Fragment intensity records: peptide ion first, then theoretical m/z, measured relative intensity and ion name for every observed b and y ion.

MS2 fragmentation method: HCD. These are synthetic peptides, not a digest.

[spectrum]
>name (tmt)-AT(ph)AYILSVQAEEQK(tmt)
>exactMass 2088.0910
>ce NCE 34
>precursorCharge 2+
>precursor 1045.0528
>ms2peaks
1. 301.207;100 = b_1
2. 376.276;97 = y_1
3. 482.221;88 = b_2
4. 504.334;93 = y_2
5. 553.258;37 = b_3
6. 633.377;70 = y_3
7. 716.322;82 = b_4
8. 762.419;47 = y_4
9. 829.406;76 = b_5
10. 833.457;70 = y_5
11. 942.490;44 = b_6
12. 961.515;83 = y_6
13. 1029.522;3 = b_7
14. 1060.584;41 = y_7
15. 1128.590;4 = b_8
16. 1147.616;90 = y_8
17. 1256.649;6 = b_9
18. 1260.700;72 = y_9
19. 1373.784;45 = y_10
20. 1456.729;3 = b_11
21. 1536.847;23 = y_11
22. 1607.884;39 = y_12

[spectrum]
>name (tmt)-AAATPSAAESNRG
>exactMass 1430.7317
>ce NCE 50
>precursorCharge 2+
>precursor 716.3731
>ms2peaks
1. 232.140;13 = y_2
2. 301.207;100 = b_1
3. 346.183;11 = y_3
4. 372.244;100 = b_2
5. 396.186;2 = y_8²⁺
6. 433.215;33 = y_4
7. 443.282;82 = b_3
8. 544.329;68 = b_4
9. 562.258;5 = y_5
10. 633.295;4 = y_6
11. 704.332;5 = y_7
12. 728.414;13 = b_6
13. 791.364;3 = y_8
14. 799.451;6 = b_7
15. 888.417;11 = y_9
16. 989.465;1 = y_10
17. 1060.502;1 = y_11
18. 1131.539;2 = y_12

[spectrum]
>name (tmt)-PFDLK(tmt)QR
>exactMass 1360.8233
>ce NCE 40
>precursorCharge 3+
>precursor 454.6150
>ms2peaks
1. 175.119;71 = y_1
2. 303.178;9 = y_2
3. 327.223;3 = b_1
4. 330.721;3 = y_3²⁺
5. 387.263;86 = y_4²⁺
6. 444.777;5 = y_5²⁺
7. 474.291;21 = b_2
8. 518.311;7 = y_6²⁺
9. 530.334;26 = b_5²⁺
10. 589.318;100 = b_3
11. 660.435;3 = y_3
12. 702.402;10 = b_4
13. 773.519;7 = y_4
14. 888.546;6 = y_5
15. 1035.615;10 = y_6

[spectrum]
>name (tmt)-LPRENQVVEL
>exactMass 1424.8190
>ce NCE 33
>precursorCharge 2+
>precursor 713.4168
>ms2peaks
1. 132.102;2 = y_1
2. 261.145;5 = y_2
3. 343.254;25 = b_1
4. 360.213;4 = y_3
5. 420.250;9 = b_5²⁺
6. 484.280;23 = b_6²⁺
7. 533.814;51 = b_7²⁺
8. 583.348;73 = b_8²⁺
9. 647.869;100 = b_9²⁺
10. 725.451;1 = b_4
11. 839.494;2 = b_5
12. 967.552;3 = b_6
13. 1066.621;8 = b_7
14. 1083.579;18 = y_9
15. 1165.689;6 = b_8
16. 1294.732;1 = b_9

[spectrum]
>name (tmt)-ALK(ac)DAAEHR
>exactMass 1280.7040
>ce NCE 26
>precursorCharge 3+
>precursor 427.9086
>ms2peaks
1. 156.593;7 = y_2²⁺
2. 175.119;16 = y_1
3. 221.114;4 = y_3²⁺
4. 256.632;21 = y_4²⁺
5. 292.151;48 = y_5²⁺
6. 292.702;44 = b_3²⁺
7. 301.207;8 = b_1
8. 312.178;31 = y_2
9. 349.664;15 = y_6²⁺
10. 350.216;69 = b_4²⁺
11. 385.734;20 = b_5²⁺
12. 414.291;39 = b_2
13. 421.253;3 = b_6²⁺
14. 434.717;8 = y_7²⁺
15. 441.220;65 = y_3
16. 512.258;100 = y_4
17. 554.303;4 = b_8²⁺
18. 583.295;45 = y_5
19. 584.397;18 = b_3
20. 698.322;56 = y_6
21. 699.424;82 = b_4
22. 770.461;21 = b_5
23. 841.498;5 = b_6
24. 970.541;4 = b_7

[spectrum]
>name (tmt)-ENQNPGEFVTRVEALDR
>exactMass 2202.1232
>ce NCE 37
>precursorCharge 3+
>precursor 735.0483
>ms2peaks
1. 175.119;100 = y_1
2. 359.213;18 = b_1
3. 473.256;14 = b_2
4. 474.267;23 = y_4
5. 601.314;23 = b_3
6. 603.336;32 = y_10²⁺
7. 702.378;14 = y_6
8. 715.357;55 = b_4
9. 744.894;18 = y_13²⁺
10. 751.383;9 = b_11²⁺
11. 801.915;9 = y_14²⁺
12. 865.439;14 = b_13²⁺
13. 865.945;14 = y_15²⁺
14. 869.431;5 = b_6
15. 900.958;9 = b_14²⁺
16. 922.966;14 = y_16²⁺
17. 998.474;14 = b_7
18. 1015.013;45 = b_16²⁺
19. 1145.542;5 = b_8

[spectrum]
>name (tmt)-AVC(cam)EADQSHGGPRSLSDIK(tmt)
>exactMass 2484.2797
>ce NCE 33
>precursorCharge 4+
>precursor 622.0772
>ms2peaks
1. 301.207;36 = b_1
2. 376.276;54 = y_1
3. 400.276;76 = b_2
4. 465.935;19 = y_11³⁺
5. 489.360;66 = y_2
6. 560.306;56 = b_3
7. 572.848;7 = y_8²⁺
8. 601.359;24 = y_9²⁺
9. 604.387;14 = y_3
10. 629.869;100 = y_10²⁺
11. 666.316;3 = b_17³⁺
12. 671.306;2 = b_11²⁺
13. 689.349;81 = b_4
14. 691.419;23 = y_4
15. 698.399;43 = y_11²⁺
16. 741.915;37 = y_12²⁺
17. 760.386;27 = b_5
18. 804.503;7 = y_5
19. 805.944;12 = y_13²⁺
20. 863.458;9 = y_14²⁺
21. 875.413;71 = b_6
22. 891.535;12 = y_6
23. 898.976;6 = y_15²⁺
24. 963.498;4 = y_16²⁺
25. 998.971;7 = b_17²⁺
26. 1003.472;16 = b_7
27. 1090.504;12 = b_8
28. 1258.732;3 = y_10

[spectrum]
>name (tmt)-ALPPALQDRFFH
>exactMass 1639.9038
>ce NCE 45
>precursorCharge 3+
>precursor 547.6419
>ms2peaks
1. 156.077;31 = y_1
2. 301.207;51 = b_1
3. 303.145;4 = y_2
4. 414.291;100 = b_2
5. 450.214;1 = y_3
6. 511.344;4 = b_3
7. 596.356;2 = b_9²⁺
8. 606.315;3 = y_4
9. 679.434;5 = b_5
10. 721.342;2 = y_5
11. 792.518;1 = b_6
12. 849.400;3 = y_6
13. 962.484;3 = y_7
14. 1033.521;2 = y_8
15. 1130.574;2 = y_9

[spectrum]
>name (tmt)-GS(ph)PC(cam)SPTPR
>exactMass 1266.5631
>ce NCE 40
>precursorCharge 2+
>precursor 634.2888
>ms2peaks
1. 175.119;34 = y_1
2. 272.172;23 = y_2
3. 287.192;18 = b_1
4. 454.190;27 = b_2
5. 470.272;24 = y_4
6. 557.304;14 = y_5
7. 814.388;100 = y_7

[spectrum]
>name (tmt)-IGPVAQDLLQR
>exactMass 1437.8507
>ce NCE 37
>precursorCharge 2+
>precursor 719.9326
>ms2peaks
1. 175.119;39 = y_1
2. 303.178;8 = y_2
3. 343.254;56 = b_1
4. 400.276;31 = b_2
5. 416.262;7 = y_3
6. 497.328;2 = b_3
7. 520.298;1 = y_9²⁺
8. 529.346;95 = y_4
9. 596.397;33 = b_4
10. 644.373;7 = y_5
11. 667.434;20 = b_5
12. 772.431;7 = y_6
13. 795.493;9 = b_6
14. 843.468;17 = y_7
15. 910.520;81 = b_7
16. 942.537;5 = y_8
17. 1023.604;25 = b_8
18. 1039.589;30 = y_9
19. 1096.611;100 = y_10
20. 1136.688;12 = b_9

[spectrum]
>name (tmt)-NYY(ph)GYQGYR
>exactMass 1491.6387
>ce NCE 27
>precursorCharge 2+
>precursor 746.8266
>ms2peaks
1. 175.119;99 = y_1
2. 338.182;28 = y_2
3. 344.213;100 = b_1
4. 395.204;78 = y_3
5. 507.276;30 = b_2
6. 523.262;26 = y_4
7. 743.347;26 = y_6
8. 807.328;22 = b_4
9. 970.391;73 = b_5
10. 986.377;31 = y_7
11. 1098.449;97 = b_6
12. 1149.440;67 = y_8
13. 1155.471;44 = b_7
14. 1318.534;65 = b_8